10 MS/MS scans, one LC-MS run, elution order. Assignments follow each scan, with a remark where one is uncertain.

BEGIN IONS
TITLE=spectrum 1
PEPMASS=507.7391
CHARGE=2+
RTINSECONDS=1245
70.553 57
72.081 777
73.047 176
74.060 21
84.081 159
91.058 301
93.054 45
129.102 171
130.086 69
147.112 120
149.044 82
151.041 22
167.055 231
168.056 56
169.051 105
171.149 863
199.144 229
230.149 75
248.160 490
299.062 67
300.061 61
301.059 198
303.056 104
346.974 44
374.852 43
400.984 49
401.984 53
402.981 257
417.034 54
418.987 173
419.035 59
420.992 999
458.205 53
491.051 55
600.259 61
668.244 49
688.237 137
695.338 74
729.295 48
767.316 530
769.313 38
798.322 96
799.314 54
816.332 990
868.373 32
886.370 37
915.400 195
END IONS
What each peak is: y7 = 816.332 | a2 = 171.149 | immonium V = 72.081 | b7 = 767.316 | y2 = 248.160 | b2 = 199.144 | y8 = 915.400 | y1-H2O = 129.102 | immonium K-NH3 = 84.081 | y1 = 147.112 | y7-H2O = 798.322 | y2-H2O = 230.149 | y1-NH3 = 130.086 | y5 = 600.259 | y8^2 = 458.205 | y6 = 729.295 | immonium T = 74.060
Assignment: VVSETNDTK with a sodium ion in place of a proton (+21.982 Da) (unlocalised) - strong, 90%
Measured neutral mass: 1013.464 Da

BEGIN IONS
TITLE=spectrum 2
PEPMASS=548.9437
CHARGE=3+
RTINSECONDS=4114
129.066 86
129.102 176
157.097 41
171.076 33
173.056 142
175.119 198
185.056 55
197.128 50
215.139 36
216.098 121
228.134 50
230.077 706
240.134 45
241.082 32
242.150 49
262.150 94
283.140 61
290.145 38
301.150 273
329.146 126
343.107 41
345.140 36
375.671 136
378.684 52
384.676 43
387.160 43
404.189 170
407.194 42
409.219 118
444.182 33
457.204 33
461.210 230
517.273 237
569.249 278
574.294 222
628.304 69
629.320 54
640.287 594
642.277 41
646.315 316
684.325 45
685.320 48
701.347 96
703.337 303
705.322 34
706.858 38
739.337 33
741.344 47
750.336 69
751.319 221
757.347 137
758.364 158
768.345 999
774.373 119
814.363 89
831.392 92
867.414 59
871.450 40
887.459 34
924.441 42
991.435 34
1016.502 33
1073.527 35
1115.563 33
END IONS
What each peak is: none made
Assignment: unidentified
Measured neutral mass: 1643.809 Da

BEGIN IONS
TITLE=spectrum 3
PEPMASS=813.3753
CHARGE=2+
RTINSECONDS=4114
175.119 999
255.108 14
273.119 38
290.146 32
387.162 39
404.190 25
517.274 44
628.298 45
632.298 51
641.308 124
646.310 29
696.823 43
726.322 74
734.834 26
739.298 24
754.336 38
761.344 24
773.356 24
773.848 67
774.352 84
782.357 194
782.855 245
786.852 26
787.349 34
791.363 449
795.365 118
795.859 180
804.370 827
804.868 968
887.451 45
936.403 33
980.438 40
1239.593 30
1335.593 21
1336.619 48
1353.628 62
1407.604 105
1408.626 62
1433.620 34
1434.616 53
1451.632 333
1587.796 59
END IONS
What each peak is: y1 = 175.119 | precursor-NH3^2 = 804.868 | precursor-H2O^2 = 804.370 | b12 = 1451.632 | b12^2 = 726.322 | b12-NH3 = 1434.616 | b11 = 1336.619 | y5-H2O = 628.298 | y7 = 887.451 | y4 = 517.274 | y11-H2O^2 = 696.823 | b8 = 980.438 | y3-NH3 = 387.162 | y2-NH3 = 273.119 | y12-NH3^2 = 754.336 | b12-H2O = 1433.620 | y2 = 290.146 | y5 = 646.310 | y3 = 404.190 | b6 = 739.298
Assignment: TNEKVELQELNDR and a calcium ion in place of two protons (+37.947 Da), position not fixed by the fragments - strong, 90%
Measured neutral mass: 1624.736 Da

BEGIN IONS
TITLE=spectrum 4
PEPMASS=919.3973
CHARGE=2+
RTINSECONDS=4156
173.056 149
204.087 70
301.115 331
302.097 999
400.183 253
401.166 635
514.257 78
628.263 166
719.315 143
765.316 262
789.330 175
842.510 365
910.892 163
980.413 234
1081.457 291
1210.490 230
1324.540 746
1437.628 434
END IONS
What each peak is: b3 = 302.097 | y11 = 1324.540 | b4 = 401.166 | y12 = 1437.628 | y9 = 1081.457 | y6 = 765.316 | y8 = 980.413 | y10 = 1210.490 | b14^2 = 789.330 | y5 = 628.263 | precursor-NH3^2 = 910.892 | b2 = 173.056 | y12^2 = 719.315 | b5 = 514.257
Assignment: DGQ(deam)VINETSQHHDDLE - very strong, 98%
Matched intensity: 82% | Bonds covered: 10 of 15 | Measured neutral mass: 1836.780 Da

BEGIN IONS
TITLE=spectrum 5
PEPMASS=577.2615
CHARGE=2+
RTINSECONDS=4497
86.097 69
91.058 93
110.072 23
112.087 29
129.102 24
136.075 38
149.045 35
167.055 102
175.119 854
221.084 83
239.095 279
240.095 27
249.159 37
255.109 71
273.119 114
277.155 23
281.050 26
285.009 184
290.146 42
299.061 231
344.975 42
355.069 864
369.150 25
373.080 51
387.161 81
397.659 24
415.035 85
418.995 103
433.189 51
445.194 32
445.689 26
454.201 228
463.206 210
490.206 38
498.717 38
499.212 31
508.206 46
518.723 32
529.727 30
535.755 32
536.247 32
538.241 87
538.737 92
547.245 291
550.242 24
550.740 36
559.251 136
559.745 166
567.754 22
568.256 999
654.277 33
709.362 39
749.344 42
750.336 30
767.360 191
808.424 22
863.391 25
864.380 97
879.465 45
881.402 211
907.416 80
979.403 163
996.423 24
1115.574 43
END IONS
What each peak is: precursor-H2O^2 = 568.256 | y1 = 175.119 | b8 = 979.403 | y2-NH3 = 273.119 | b7 = 864.380 | y3-NH3 = 387.161 | immonium L/I = 86.097 | b4 = 508.206 | y2 = 290.146 | y8-H2O^2 = 518.723 | b6 = 750.336 | immonium R-NH3 = 112.087
Assignment: VELQELNDR with a calcium ion in place of two protons (+37.947 Da); the site is not settled - strong, 90%
Measured neutral mass: 1152.508 Da

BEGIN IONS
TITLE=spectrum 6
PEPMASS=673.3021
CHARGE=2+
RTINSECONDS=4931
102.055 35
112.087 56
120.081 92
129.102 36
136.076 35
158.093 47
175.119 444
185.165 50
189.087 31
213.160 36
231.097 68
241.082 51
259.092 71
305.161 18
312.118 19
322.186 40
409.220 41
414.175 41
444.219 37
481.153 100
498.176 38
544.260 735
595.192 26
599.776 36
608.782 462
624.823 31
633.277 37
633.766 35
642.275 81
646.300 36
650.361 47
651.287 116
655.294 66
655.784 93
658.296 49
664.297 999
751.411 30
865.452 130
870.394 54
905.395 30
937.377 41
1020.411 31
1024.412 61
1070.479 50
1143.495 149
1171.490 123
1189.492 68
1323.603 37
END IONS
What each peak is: precursor-H2O^2 = 664.297 | y9^2 = 544.260 | y10^2 = 608.782 | y1 = 175.119 | a10 = 1143.495 | y7 = 865.452 | b10 = 1171.490 | b4 = 481.153 | immonium F = 120.081 | b2 = 259.092 | a2 = 231.097 | b9 = 1024.412 | immonium R-NH3 = 112.087 | b2-H2O = 241.082 | y9-NH3 = 1070.479 | y1-NH3 = 158.093 | y5 = 650.361 | y3 = 409.220 | b8 = 937.377 | y2 = 322.186 | y10-H2O^2 = 599.776 | a1 = 102.055 | y6 = 751.411 | b5 = 595.192 | b3-H2O = 312.118 | y2-NH3 = 305.161
Assignment: EEAENTLQSFR plus a sodium ion in place of a proton (+21.982 Da), site not determined - strong, 90%
Measured neutral mass: 1344.590 Da

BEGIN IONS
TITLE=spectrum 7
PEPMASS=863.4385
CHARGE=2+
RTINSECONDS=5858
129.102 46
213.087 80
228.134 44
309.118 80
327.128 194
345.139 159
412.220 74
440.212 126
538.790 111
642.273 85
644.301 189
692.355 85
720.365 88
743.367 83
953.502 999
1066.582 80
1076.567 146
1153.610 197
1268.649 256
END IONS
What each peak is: y8 = 953.502 | y11 = 1268.649 | y10 = 1153.610 | b3-H2O = 327.128 | y5 = 644.301 | b3 = 345.139 | b4-H2O = 440.212 | PLVDTH(cam) internal = 720.365 | b6-H2O = 642.273 | y6 = 743.367 | y9 = 1066.582 | b2-H2O = 213.087 | y1-H2O = 129.102 | NL internal = 228.134
Assignment: ETNLDSLPLVDTH(cam)SK - very weak, 35% or ETNLDSLPLVD(cam)THSK - very weak, 35% or anything else - very weak, 30%
Measured neutral mass: 1724.862 Da

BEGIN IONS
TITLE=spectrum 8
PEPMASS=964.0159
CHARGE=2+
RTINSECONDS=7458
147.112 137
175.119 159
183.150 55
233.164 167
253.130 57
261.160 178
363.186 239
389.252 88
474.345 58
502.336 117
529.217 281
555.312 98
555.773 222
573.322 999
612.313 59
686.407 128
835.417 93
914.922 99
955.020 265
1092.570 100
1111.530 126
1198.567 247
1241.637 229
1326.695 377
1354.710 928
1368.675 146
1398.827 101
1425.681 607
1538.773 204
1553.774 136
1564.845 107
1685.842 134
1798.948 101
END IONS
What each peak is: y13 = 1425.681 | precursor-H2O^2 = 955.020 | y10 = 1198.567 | y14 = 1538.773 | y1 = 175.119 | y12 = 1368.675 | y15 = 1685.842 | y9 = 1111.530 | b4 = 502.336 | y16 = 1798.948 | y7 = 835.417 | b3 = 389.252 | a4 = 474.345
Assignment: KLFIGGLSFETTEESLR - moderate, 70% or KLFIGGLSFETTDE(me)SLR - very weak, 10% or KLFIGGLSFETTD(me)ESLR - very weak, 10%
Measured neutral mass: 1926.017 Da

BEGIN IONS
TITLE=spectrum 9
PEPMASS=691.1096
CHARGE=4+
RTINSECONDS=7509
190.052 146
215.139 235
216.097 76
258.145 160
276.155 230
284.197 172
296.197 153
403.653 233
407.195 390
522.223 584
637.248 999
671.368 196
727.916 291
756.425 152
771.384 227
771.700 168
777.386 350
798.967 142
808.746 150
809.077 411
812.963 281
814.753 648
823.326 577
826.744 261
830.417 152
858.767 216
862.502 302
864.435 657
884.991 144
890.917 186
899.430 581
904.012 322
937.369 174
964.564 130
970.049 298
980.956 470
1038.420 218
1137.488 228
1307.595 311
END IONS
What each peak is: y5 = 637.248 | y4 = 522.223 | y6 = 823.326 | y3 = 407.195 | y6-NH3^2 = 403.653 | y2 = 276.155 | y8 = 1038.420 | y7 = 937.369 | GIL internal = 284.197 | y2-H2O = 258.145
Assignment: RGILTLKYPMEHGIITNWDDMEK selected as M+1 - strong, 90%
Matched intensity: 32% | Bonds covered: 7 of 22 | Measured neutral mass: 2760.409 Da (M+1 peak)

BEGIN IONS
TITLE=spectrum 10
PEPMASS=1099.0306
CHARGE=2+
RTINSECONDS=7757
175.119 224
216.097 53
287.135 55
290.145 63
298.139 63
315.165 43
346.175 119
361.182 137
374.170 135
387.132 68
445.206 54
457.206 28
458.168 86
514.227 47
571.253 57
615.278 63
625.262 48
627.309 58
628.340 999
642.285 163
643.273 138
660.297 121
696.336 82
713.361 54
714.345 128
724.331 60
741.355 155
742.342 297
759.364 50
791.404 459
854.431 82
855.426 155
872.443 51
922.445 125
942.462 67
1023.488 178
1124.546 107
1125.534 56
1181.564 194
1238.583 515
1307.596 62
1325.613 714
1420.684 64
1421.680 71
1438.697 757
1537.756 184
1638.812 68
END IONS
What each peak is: y6 = 628.340 | y14 = 1438.697 | y13 = 1325.613 | y12 = 1238.583 | y7 = 791.404 | b7-NH3 = 742.342 | y1 = 175.119 | y11 = 1181.564 | y15 = 1537.756 | y9 = 1023.488 | b6-H2O = 642.285 | b7-H2O = 741.355 | b8-NH3 = 855.426 | b6-NH3 = 643.273 | y3 = 361.182 | b3 = 374.170 | y8 = 922.445 | b6 = 660.297 | a3 = 346.175 | y10 = 1124.546 | b8-H2O = 854.431 | y14-NH3 = 1421.680 | y16 = 1638.812 | b9-NH3 = 942.462 | y14-H2O = 1420.684 | y2 = 290.145 | y13-H2O = 1307.596 | ANT internal = 287.135 | b4 = 445.206 | NT internal = 216.097 | b8 = 872.443 | b7 = 759.364 | NTV internal = 315.165
Assignment: D(-h2o)LYANTVLSGGTTMYPGIADR - strong, 85% or anything else - very weak, 15%
Matched intensity: 88% | Bonds covered: 16 of 20 | Measured neutral mass: 2196.047 Da

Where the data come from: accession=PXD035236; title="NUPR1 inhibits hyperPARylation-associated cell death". Species sampled: Homo sapiens. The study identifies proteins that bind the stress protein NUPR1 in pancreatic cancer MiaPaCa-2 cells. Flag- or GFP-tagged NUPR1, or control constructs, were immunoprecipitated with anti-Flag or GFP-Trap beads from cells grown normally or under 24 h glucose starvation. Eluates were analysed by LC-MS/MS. Conditions of this sample: strain: MiaPaCa-2; material: cell lysate immunoprecipitate; genotype: Flag-NUPR1 overexpression; treatment: control (complete DMEM); time: 24 h; extract: anti-Flag immunoprecipitation. Protease for the digest: trypsin. The mass spectrometer used was Q Exactive Plus, with HCD as the fragmentation method.